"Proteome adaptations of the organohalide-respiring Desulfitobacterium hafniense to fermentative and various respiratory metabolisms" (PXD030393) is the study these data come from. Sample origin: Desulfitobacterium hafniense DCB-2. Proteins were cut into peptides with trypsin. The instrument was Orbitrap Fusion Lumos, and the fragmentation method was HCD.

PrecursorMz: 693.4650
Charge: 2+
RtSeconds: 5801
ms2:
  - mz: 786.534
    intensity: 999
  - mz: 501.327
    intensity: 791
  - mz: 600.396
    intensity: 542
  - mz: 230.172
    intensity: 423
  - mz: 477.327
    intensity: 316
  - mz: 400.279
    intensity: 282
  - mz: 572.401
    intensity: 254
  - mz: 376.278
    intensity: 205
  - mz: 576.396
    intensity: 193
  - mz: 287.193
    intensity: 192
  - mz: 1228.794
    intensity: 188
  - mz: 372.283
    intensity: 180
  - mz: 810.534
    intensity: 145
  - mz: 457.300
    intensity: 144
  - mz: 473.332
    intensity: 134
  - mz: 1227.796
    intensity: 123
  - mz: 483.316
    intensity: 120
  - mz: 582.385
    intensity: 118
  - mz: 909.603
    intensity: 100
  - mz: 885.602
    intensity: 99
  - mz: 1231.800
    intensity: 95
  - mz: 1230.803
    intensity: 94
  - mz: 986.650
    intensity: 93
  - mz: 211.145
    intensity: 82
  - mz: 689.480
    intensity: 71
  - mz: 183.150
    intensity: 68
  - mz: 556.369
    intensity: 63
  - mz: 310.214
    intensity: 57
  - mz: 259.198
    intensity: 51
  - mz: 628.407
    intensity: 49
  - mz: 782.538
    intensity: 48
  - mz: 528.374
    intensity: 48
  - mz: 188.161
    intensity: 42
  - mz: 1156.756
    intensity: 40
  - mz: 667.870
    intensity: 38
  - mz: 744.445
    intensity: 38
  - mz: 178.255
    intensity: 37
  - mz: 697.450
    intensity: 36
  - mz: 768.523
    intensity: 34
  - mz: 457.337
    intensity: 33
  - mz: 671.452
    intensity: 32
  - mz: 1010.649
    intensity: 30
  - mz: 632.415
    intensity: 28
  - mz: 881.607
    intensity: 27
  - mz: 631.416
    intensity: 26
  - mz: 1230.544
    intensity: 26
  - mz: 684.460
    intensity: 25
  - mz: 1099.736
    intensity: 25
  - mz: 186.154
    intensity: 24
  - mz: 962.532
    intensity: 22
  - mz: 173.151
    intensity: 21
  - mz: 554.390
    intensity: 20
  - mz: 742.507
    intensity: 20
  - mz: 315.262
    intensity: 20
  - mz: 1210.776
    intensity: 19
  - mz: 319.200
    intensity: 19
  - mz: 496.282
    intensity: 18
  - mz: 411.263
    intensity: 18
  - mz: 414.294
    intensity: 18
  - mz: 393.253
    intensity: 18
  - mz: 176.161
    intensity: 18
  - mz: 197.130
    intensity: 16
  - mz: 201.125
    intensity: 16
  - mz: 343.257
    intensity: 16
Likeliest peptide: (+229.16)-GLTVPLVTK(+229.16) (confidence 0.99)
Modifications: a TMT 6/10/11-plex tag on the N-terminus and a TMT 6/10/11-plex tag on K9 | Molecular formula: C59[13C]8H118N12[15N]2O16 | Monoisotopic mass: 1384.9059 Da | Precursor mass error: +6.9 ppm | Matched intensity: 81% | Cleavages seen: 8 of 8 | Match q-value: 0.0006 | Protein: Tyrosine--tRNA ligase (tyrS, B8G0N6) | Organism: Desulfitobacterium hafniense | Order not shown by the fragments: none
Peak labels: 786.534 (y5); 501.327 (b3); 600.396 (b4); 230.172 (tag ion); 477.327 (y2); 400.279 (b2); 572.401 (a4); 376.278 (y1); 576.396 (y3); 287.193 (b1); 372.283 (a2); 810.534 (b6); 473.332 (a3); 483.316 (b3-H2O); 582.385 (b4-H2O); 909.603 (b7); 885.602 (y6); 986.650 (y7); 211.145 (internal-PL); 689.480 (y4); 183.150 (internal-PL-CO); 310.214 (internal-VPL); 259.198 (a1); 782.538 (a6); 697.450 (b5); 768.523 (y5-H2O); 1010.649 (b8); 881.607 (a7); 684.460 (parent-H2O++); 1099.736 (y8); 411.263 (internal-LTVP); 197.130 (internal-VP); 201.125 (internal-TV)